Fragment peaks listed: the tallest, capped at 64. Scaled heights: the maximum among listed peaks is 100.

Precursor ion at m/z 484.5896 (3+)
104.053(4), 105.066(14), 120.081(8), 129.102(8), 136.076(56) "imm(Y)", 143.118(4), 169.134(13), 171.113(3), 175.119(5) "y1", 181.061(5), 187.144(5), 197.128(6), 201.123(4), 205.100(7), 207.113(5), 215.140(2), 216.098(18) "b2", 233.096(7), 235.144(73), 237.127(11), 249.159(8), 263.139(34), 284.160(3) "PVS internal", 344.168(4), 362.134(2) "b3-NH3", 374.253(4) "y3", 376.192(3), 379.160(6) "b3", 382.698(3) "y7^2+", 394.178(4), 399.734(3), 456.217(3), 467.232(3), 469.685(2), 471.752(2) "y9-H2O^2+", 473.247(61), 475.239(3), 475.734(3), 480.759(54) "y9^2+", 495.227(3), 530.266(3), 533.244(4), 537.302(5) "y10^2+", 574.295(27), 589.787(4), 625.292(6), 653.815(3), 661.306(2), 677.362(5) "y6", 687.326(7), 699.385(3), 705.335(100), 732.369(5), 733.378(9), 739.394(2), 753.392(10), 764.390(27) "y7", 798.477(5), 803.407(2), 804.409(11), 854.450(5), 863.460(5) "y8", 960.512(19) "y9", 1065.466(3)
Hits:
#1 SQYIPVSSTDKAR 0.99
Modified residues: none; Molecular formula: C62H102N18O22; Calculated monoisotopic mass: 1450.7416 Da; Mass error: +3.7 ppm; Intensity explained: 29%; Backbone bonds with an ion: 8 of 12; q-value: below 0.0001; Protein match: OmpA/MotB domain protein (Celly_2774, F0RB14); Protein positions: 243-255; Protein's organism: Cellulophaga lytica; Neutral mass: 1450.747 Da
Probably mixed in: YVMTPGSGR, charge 2, m/z 484.24; its peaks: b2 = 263.139 | y4 = 376.192 | b3 = 394.178 | y5 = 473.247 | b4 = 495.227 | y6 = 574.295 | y7 = 705.335 | y8 = 804.409

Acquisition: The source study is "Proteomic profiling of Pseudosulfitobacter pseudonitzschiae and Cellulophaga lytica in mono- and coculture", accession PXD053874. The study's record names Cellulophaga lytica and Pseudosulfitobacter pseudonitzschiae. Sample conditions: material: cells from agar colonies; medium: RMAR agar (1.2% agar). For digestion, trypsin was used. Data were collected with HCD fragmentation on Orbitrap Exploris 480.